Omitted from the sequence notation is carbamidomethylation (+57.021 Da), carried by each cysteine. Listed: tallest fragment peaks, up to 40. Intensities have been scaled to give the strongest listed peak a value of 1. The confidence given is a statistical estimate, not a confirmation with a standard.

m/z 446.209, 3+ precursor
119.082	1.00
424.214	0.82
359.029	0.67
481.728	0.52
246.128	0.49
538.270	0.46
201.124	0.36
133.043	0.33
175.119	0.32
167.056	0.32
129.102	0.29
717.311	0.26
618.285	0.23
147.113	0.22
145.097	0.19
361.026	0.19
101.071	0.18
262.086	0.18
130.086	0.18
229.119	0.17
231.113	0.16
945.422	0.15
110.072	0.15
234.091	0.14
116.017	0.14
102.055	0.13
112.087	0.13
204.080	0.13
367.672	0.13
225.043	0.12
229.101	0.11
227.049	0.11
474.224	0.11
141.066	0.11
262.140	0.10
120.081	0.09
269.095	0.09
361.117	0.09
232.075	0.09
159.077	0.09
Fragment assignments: y1+ +R 175.119 | y3++ +CR 246.128 | y5++ +NE 367.672 | y6++ +I 424.214 | y7++ +D 481.728 | y8++ +I 538.270 | y9++ +C 618.285 | b2+ +TC 262.086 | y3-NH3+ 474.224 | y7-NH3+ 945.422 | a2+ 234.091 | imm(E) 102.055 | imm(R-NH3) 112.087 | imm(C(cam)) 133.043
Top hit: TCIDINECRR - 99%
PTMs: only the fixed ones | Monoisotopic mass: 1335.6024 Da | Explained intensity: 43% | Cleavages seen: 7 of 9 | Species: Equus caballus | Precursor neutral mass: 1335.605 Da

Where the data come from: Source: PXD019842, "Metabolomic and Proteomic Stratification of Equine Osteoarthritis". Biological source: Equus caballus. Digestion enzyme: trypsin. Instrument of acquisition: Q Exactive.